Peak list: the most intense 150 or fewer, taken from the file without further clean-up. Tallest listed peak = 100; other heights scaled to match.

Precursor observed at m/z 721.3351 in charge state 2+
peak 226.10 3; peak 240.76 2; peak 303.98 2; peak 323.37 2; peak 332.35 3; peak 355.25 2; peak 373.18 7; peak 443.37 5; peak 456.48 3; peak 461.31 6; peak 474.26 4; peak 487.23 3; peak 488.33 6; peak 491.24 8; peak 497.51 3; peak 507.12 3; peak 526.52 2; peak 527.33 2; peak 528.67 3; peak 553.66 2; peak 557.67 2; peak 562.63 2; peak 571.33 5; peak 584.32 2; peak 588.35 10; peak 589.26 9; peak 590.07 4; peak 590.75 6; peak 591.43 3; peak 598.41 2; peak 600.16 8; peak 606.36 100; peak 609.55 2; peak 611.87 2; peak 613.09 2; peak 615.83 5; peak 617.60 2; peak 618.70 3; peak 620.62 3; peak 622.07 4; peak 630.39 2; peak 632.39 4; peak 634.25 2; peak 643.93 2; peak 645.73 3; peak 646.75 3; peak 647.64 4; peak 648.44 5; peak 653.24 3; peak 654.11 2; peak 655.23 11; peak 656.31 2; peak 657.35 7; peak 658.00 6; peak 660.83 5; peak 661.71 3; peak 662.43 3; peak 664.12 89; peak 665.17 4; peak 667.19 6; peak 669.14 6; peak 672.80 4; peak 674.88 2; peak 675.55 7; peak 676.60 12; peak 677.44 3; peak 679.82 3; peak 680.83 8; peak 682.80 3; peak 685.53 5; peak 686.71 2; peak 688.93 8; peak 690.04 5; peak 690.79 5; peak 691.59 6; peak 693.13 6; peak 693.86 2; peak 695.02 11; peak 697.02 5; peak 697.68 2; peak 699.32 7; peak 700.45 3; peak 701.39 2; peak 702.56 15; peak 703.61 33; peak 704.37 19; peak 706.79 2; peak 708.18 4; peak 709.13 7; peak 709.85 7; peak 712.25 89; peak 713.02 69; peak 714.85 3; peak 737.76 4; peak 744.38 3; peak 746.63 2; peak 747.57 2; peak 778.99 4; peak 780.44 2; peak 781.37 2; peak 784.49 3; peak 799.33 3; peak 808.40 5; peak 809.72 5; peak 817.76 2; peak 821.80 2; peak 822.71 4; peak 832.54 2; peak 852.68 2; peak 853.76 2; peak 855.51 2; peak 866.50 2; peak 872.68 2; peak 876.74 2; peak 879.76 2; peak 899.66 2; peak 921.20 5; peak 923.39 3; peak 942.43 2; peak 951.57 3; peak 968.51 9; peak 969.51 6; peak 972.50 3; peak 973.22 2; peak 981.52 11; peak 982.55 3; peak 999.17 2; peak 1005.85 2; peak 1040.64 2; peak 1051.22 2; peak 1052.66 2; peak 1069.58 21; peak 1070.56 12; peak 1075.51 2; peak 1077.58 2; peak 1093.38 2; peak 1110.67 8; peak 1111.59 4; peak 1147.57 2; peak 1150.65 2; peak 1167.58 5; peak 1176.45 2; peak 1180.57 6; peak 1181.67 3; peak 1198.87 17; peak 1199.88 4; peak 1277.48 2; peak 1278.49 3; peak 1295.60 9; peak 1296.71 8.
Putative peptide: DKETC(cam)FAEEGKK (confidence 99%)
Formula: C60H96N16O23S; Mass error: +0.1 ppm; Protein: Albumin (ALB, P02768); Position in protein: 587-598; Protein's organism: Homo sapiens; Order taken from the database: C5-F6, A7-E8
Annotation: 332.35 y3 +GKK, 461.31 y4 +E, 968.51 y8, 1069.58 y9 +T, 600.16 y10^2+ +E, 664.12 y11^2+ +K, 373.18 b3 +DKE, 474.26 b4 +T, 781.37 b6 +C(cam)F, 981.52 b8 +AE, 1167.58 b10 +EG, 1295.60 b11 +K, 443.37 y4-H2O, 355.25 b3-H2O, 606.36 a5, 712.25 prec-H2O^2+, 969.51 y8 iso1, 982.55 b8 iso1, 1070.56 y9 iso1, 1296.71 b11 iso1

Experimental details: Sample source (organism): Homo sapiens. Isolated adhesion complexes digested to peptides; nanoACQUITY UPLC with 0.1% formic acid/acetonitrile gradient, LTQ-Orbitrap XL, Orbitrap MS at 30,000 resolution, top-12 ion trap MS/MS, dynamic exclusion. Experimental condition: strain: BT474; material: isolated integrin-associated adhesion complexes. The fragment scans are low resolution (about ±0.5 m/z).